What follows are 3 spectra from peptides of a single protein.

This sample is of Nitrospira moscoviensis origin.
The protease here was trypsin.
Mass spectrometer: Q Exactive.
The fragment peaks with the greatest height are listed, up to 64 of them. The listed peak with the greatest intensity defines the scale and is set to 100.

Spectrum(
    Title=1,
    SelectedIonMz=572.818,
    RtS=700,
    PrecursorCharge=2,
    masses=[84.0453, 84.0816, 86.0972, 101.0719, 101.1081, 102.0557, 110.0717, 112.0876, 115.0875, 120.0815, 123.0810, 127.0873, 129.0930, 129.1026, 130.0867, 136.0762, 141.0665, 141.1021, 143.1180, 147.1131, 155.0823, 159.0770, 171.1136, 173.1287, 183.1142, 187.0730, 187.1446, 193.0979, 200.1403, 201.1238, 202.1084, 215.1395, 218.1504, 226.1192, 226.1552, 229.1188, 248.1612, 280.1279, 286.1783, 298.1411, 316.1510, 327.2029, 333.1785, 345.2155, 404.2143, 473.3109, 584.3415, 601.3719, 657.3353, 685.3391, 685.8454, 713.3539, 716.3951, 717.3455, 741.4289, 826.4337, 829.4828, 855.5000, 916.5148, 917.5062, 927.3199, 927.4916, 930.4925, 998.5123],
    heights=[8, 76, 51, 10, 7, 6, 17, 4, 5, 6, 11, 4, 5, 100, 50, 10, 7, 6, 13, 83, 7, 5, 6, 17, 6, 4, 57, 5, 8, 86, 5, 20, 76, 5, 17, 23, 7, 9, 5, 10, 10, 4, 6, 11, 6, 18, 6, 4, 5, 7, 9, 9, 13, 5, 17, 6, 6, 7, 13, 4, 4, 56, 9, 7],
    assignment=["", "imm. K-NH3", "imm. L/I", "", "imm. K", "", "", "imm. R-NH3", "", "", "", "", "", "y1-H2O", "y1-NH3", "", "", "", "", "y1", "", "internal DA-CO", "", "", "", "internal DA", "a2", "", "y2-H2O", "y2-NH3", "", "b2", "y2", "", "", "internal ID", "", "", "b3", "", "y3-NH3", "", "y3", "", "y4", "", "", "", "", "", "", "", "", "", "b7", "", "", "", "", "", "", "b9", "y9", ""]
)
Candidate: TLAARIDADAK
ID confidence: strong, 90%

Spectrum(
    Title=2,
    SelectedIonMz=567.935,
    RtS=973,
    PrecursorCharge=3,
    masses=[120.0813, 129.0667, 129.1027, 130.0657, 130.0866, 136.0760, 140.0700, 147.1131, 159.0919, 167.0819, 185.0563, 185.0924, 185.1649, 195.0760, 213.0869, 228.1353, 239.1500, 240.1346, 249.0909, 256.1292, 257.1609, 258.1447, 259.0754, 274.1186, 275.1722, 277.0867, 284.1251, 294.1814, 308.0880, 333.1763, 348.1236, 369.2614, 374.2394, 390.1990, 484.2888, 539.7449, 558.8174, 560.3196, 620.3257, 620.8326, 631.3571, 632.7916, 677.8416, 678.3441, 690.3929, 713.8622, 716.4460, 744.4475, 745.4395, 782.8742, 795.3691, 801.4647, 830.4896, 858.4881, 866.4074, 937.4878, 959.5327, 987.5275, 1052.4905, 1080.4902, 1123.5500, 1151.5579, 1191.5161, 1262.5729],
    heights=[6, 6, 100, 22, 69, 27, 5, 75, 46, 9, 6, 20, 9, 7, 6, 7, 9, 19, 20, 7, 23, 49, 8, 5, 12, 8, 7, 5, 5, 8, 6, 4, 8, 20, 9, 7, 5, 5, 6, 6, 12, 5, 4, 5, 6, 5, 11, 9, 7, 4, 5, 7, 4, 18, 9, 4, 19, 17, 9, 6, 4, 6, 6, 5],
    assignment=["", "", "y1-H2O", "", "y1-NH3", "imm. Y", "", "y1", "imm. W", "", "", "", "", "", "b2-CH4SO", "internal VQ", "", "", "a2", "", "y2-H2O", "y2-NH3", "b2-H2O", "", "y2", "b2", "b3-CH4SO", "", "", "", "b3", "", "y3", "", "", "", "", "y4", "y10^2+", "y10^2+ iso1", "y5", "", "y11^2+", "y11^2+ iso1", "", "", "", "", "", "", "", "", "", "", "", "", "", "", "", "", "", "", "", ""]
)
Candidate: M[Oxidation]EADSTTRYAWVQK
ID confidence: very strong, 99%
Apparently also in the isolation window: VLRDFIGGEK/2 at m/z 567.32, with y3 (333.1763); b3 (369.2614); y4 (390.1990); b4 (484.2888); b7 (801.4647); b8 (858.4881); b9 (987.5275)

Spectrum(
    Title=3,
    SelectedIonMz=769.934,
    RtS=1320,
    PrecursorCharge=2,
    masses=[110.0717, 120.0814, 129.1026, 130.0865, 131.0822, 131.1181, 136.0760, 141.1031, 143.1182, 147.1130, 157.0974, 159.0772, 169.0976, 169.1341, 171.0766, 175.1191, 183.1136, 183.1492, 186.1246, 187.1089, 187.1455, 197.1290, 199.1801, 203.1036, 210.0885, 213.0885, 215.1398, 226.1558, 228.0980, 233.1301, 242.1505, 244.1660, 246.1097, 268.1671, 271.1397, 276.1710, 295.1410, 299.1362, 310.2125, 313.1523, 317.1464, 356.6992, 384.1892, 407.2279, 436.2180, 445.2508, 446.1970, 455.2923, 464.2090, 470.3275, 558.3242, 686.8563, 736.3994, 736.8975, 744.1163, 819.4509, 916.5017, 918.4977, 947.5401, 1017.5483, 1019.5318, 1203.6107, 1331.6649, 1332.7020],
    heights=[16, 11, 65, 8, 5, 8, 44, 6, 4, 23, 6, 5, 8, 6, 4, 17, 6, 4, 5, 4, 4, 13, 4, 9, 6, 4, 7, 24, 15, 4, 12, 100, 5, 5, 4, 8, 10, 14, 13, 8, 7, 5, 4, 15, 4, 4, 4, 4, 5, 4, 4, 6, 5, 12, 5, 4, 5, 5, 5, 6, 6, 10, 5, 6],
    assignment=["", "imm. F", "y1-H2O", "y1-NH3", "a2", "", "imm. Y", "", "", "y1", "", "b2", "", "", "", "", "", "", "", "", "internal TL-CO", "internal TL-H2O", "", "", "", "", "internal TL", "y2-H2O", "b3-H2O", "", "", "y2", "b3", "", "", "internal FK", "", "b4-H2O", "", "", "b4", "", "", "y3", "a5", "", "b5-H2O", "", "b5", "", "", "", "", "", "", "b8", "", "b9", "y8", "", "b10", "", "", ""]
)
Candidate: ASSAFKQVVTLYPK
ID confidence: very strong, 99%

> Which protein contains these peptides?
Putative Tol-Pal system protein YbgF (Modular protein) (NITMOv2_3694, A0A0K2GGL8).

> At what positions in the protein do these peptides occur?
MEADSTTRYAWVQK (124-137), TLAARIDADAK (238-248), ASSAFKQVVTLYPK (498-511).

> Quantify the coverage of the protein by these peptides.
The coverage comes to 39 of 529 residues, or 7%.